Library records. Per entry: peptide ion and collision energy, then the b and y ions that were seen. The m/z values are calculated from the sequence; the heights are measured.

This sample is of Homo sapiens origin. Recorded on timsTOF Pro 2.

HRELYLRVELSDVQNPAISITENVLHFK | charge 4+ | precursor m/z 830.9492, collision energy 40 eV
294.167	289	b2
423.210	329	b3
431.240	298	y3
494.267	434	y8(2+)
544.324	346	y4
550.809	355	y9(2+)
594.325	355	y10(2+)
650.867	333	y11(2+)
655.372	320	b10(2+)
734.912	425	y13(2+)
756.402	254	b12(2+)
757.436	241	y6
805.936	359	b13(2+)
869.965	337	b14(2+)
886.478	88	y7
926.987	390	b15(2+)
975.513	416	b16(2+)
987.526	302	y8
1011.032	999	b17(2+)
1067.574	180	b18(2+)
1100.610	237	y9
1177.124	355	y21(2+)
1187.642	473	y10
1300.726	359	y11
1339.698	294	b23(2+)
1511.797	92	b12

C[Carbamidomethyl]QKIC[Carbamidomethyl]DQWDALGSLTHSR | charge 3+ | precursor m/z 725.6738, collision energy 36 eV
250.632	487	y4(2+)
262.151	260	y2
307.174	383	y5(2+)
379.201	289	y7(2+)
399.210	169	y3
435.743	182	y8(2+)
467.199	185	b7(2+)
471.262	509	y9(2+)
500.258	159	y4
528.775	62	y10(2+)
530.276	412	b4
560.239	328	b8(2+)
613.342	234	y5
617.753	652	b9(2+)
653.271	263	b10(2+)
690.306	68	b5
700.374	555	y6
709.813	282	b11(2+)
757.395	999	y7
781.840	525	b13(2+)
805.333	253	b6
823.373	246	y14(2+)
838.382	126	b14(2+)
870.479	425	y8
879.915	295	y15(2+)
888.906	172	b15(2+)
933.392	279	b7
941.516	195	y9
943.963	243	y16(2+)
1000.951	256	b17(2+)
1056.543	146	y10
1119.471	110	b8
1234.498	29	b9
1242.623	162	y11

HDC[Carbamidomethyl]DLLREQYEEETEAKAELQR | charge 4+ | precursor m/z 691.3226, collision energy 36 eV
253.093	408	b2
303.178	335	y2
408.240	480	y7(2+)
416.262	289	y3
455.714	434	b7(2+)
472.762	447	y8(2+)
523.285	821	y9(2+)
528.151	592	b4
545.304	598	y4
584.264	802	b9(2+)
616.341	408	y5
641.235	289	b5
652.328	670	y11(2+)
730.317	552	b11(2+)
744.436	999	y6
754.319	329	b6
794.838	480	b12(2+)
815.473	250	y7
859.360	381	b13(2+)
909.884	526	b14(2+)
926.932	394	y15(2+)
974.405	394	b15(2+)
1009.923	611	b16(2+)
1109.490	401	b18(2+)